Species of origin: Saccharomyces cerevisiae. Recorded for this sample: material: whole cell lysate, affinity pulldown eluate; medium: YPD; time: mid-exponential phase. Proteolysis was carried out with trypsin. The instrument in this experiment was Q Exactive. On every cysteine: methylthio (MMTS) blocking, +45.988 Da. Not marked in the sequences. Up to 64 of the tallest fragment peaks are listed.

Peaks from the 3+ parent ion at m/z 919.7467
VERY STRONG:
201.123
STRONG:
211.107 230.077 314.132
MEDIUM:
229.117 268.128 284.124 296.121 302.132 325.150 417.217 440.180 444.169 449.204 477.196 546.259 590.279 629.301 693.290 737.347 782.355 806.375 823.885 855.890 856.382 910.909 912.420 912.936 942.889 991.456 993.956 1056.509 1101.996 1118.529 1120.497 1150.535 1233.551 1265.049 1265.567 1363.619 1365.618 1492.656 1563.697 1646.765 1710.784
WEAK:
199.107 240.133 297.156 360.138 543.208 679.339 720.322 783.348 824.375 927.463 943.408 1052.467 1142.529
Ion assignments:
ion	m/z
y3	417.217
y4	546.259
y5	693.290
y6	806.375
y8	991.456
y9	1120.497
y11	1363.619
y12	1492.656
y13	1563.697
y13++	782.355
y14	1710.784
y14++	855.890
y15++	912.420
y16++	993.956
y18++	1101.996
y19++	1150.535
y22++	1265.049
b2	229.117
b12	1265.567
y5-CH4SO	629.301
y8-CH4SO	927.463
y14-CH4SO	1646.765
y14-CH4SO++	823.885
y19-CH4SO++	1118.529
b2-H2O	211.107
b3-H2O	268.128
b4-H2O	325.150
b5-H2O	440.180
a2	201.123
internal PT	199.107
internal GGD	230.077
internal DPT-H2O	296.121
internal DPT	314.132
internal PTDY	477.196
internal PTDYL	590.279
internal PTDYLF	737.347
Top hit: EVGGDPTDYLFAEDKENALM[Oxidation]EQNR
Assignment confidence: confident, 99%
Modified residues: oxidation on M20
Chemical formula: C116H177N31O45S
Theoretical neutral mass: 2756.2236 Da
Backbone bonds with an ion: 15 of 23
Measured neutral mass: 2756.218 Da